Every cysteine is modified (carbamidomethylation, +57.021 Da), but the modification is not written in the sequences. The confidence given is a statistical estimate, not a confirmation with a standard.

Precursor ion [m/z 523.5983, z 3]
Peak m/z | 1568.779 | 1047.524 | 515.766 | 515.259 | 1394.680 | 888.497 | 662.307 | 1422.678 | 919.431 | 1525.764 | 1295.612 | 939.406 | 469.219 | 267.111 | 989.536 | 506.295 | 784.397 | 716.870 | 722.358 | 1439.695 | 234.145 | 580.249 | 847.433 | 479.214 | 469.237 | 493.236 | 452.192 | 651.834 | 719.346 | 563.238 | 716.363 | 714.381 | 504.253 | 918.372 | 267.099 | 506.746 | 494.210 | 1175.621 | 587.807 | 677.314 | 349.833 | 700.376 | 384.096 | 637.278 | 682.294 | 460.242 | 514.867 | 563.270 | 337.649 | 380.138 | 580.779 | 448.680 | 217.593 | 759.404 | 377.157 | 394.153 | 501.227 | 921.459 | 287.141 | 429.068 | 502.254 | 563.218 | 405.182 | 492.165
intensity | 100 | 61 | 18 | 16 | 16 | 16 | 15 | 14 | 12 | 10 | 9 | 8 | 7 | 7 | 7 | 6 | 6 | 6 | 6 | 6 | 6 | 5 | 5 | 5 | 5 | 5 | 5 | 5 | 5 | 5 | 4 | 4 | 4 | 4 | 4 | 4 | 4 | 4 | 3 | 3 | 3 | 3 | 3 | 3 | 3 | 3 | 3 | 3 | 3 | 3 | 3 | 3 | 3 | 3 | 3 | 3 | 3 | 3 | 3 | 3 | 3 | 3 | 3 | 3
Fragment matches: 217.593: b4-H2O++; 267.111: b2; 377.157: b3-H2O; 452.192: b4; 506.295: y4; 563.218: b5-NH3; 580.249: b5; 580.779: b10++; 587.807: y10++; 651.834: y11++; 662.307: b11++; 716.363: y12++; 716.870: y12++ M+1; 888.497: y7; 989.536: y8; 1394.680: a12; 1422.678: b12; 1568.779: parent
Candidate: HEQGQTPERPYVK, probability 0.99
Mods: none
Monoisotopic mass: 1567.7743 Da
Intensity explained: 44%
Source protein: DNA gyrase subunit A (gyrA, A0A0H3C8L4)
Species: Caulobacter vibrioides
Observed mass: 1567.773 Da
Specificity: one end was not made by the enzyme

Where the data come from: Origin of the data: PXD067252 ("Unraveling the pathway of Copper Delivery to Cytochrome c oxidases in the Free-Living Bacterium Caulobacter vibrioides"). The sample analysed here came from Caulobacter vibrioides NA1000. The digesting enzyme was trypsin. Data were collected on timsTOF Pro.